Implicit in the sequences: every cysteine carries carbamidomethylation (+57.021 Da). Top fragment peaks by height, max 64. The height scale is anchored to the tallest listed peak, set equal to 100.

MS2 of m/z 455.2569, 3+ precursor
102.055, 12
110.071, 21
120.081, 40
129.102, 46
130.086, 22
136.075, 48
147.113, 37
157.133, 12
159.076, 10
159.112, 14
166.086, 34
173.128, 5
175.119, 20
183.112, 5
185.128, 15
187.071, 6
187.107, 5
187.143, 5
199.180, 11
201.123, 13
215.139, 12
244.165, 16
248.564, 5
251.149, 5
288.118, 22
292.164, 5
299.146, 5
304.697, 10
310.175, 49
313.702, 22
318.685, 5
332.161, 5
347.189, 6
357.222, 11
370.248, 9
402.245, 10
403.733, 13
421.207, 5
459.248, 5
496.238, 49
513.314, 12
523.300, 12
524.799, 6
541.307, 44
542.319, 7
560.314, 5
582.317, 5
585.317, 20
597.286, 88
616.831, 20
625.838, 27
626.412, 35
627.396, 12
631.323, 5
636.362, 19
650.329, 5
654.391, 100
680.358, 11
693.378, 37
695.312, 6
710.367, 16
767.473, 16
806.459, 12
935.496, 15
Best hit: LSRPSLLTGEYK - 0.99
Formula: C61H102N16O19; Calculated mass: 1362.7507 Da; Error: -1.4 ppm; Matched intensity: 60%; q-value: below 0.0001; Source protein: Uncharacterized protein (A0A7M7G6R3); Protein positions: 69-80; Order not fixed by the main ion series: P4-S5, G9-E10
Marked peaks: Imm-E = 102.06; y(1)-H2O+ = 129.10; y(1)-NH3+ = 130.09; Imm-Y = 136.08; y(1)+ = 147.11; int. TG = 159.08; a(2)+ = 173.13; b(2)-H2O+ = 183.11; int. GE = 187.07; int. LT-CO = 187.14; b(2)+ = 201.12; int. LT = 215.14; int. TGE = 288.12; y(2)-H2O+ = 292.16; y(5)++ = 299.15; y(2)+ = 310.18; b(3)+ = 357.22; y(3)-H2O+ = 421.21; y(4)+ = 496.24; a(5)+ = 513.31; b(5)-H2O+ = 523.30; b(5)+ = 541.31; y(10)++ = 582.32; y(5)+ = 597.29; y(11)-H2O++ = 616.83; y(11)++ = 625.84; b(6)+ = 654.39; y(6)+ = 710.37; b(7)+ = 767.47

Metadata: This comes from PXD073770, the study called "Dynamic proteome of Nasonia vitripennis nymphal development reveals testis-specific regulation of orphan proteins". Biological source: Nasonia vitripennis. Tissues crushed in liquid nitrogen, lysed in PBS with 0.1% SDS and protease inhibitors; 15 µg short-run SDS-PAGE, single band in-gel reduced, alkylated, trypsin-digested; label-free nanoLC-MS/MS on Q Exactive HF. Digestion protease: trypsin. Instrument = Q Exactive HF.